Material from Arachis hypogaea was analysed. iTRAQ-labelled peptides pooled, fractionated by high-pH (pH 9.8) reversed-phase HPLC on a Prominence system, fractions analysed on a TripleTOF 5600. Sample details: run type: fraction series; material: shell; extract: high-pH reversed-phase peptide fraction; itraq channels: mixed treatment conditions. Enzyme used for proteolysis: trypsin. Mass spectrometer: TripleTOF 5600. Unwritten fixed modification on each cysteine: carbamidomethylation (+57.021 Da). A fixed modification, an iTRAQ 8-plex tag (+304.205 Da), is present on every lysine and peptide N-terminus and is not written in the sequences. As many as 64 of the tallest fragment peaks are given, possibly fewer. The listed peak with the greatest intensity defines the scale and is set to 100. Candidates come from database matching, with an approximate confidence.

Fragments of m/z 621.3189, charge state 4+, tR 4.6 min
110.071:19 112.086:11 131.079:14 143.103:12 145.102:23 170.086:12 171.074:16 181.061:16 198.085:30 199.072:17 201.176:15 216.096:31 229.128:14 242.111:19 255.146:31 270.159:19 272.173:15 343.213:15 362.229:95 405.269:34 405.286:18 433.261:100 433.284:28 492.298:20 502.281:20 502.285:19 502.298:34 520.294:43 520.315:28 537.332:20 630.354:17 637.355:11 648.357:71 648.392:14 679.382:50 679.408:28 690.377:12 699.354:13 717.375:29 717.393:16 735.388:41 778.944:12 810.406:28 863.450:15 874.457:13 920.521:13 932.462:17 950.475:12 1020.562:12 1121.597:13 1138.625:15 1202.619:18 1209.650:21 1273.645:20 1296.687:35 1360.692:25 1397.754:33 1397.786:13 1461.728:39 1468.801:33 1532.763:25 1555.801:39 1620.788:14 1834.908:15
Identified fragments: 112.086 -> R-NH3 immonium, 198.085 -> int SQ-H2O, 216.096 -> int SQ, 255.146 -> y2-NH3, 272.173 -> y2, 343.213 -> y3, 362.229 -> b1, 405.269 -> a2, 433.261 -> b2, 492.298 -> a3, 502.298 -> b3-H2O, 520.294 -> b3, 630.354 -> b4-H2O, 648.357 -> b4, 679.382 -> y7-CH4SO, 717.375 -> b5-H2O, 735.388 -> b5, 810.406 -> y16 2+, 863.450 -> b6, 874.457 -> y17 2+, 932.462 -> b7-H2O, 950.475 -> b7, 1138.625 -> y11-CH4SO, 1202.619 -> y11, 1273.645 -> y12, 1296.687 -> y13-CH4SO, 1360.692 -> y13, 1461.728 -> y14, 1532.763 -> y15, 1555.801 -> y16-CH4SO, 1834.908 -> y18
Hits:
1) GASQSQSATSATTTRPGVM[Oxidation]APR (prob. 0.95)
Mods: oxidation on M19 | Molecular formula: C93[13C]7H172N33[15N]O37S | Error: -3.4 ppm | Cleavages seen: 13 of 21 | Protein's organism: Arachis hypogaea | Neutral mass: 2481.246 Da | Residues the ladder does not order: T12-M19, P21-R22